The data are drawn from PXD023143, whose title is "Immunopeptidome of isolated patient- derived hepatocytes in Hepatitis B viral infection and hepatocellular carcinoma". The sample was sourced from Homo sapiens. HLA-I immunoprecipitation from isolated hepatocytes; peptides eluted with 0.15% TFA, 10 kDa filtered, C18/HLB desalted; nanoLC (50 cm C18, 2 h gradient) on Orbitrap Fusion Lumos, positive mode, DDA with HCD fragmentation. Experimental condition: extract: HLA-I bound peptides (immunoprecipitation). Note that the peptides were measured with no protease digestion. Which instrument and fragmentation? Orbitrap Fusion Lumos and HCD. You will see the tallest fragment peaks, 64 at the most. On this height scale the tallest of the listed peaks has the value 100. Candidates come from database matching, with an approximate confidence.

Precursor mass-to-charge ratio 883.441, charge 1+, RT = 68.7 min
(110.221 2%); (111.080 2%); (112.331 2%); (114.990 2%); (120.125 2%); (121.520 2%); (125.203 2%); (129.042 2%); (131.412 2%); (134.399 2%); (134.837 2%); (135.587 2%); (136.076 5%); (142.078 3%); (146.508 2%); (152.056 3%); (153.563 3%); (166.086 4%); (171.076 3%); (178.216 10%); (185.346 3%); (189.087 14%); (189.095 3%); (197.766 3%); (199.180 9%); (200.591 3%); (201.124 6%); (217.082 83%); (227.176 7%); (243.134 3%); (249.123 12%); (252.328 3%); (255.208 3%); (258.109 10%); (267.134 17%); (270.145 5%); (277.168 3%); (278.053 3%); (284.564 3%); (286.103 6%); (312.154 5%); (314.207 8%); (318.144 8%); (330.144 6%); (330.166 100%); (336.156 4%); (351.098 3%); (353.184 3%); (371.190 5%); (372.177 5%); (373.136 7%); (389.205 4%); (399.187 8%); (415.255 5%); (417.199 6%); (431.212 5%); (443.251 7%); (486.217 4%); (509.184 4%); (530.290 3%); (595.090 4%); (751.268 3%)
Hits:
* SELISSTF (confidence 0.98)
Modified residues: none
Calculated monoisotopic mass: 882.4335 Da
Share of listed intensity explained: 62%
Backbone bonds with an ion: 5 of 7
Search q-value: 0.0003
Organism: Homo sapiens
Neutral mass: 882.434 Da
Order taken from the database: S1-E2
Labelled peaks: 330.166 [b3], 217.082 [b2], 267.134 [y2], 189.087 [a2], 249.123 [y2-H2O], 199.180 [internal LI-CO], 314.207 [internal LIS], 227.176 [internal LI], 443.251 [b4], 201.124 [internal IS], 415.255 [a4], 166.086 [y1], 336.156 [y3-H2O], 389.205 [internal ISST], 243.134 [internal EL]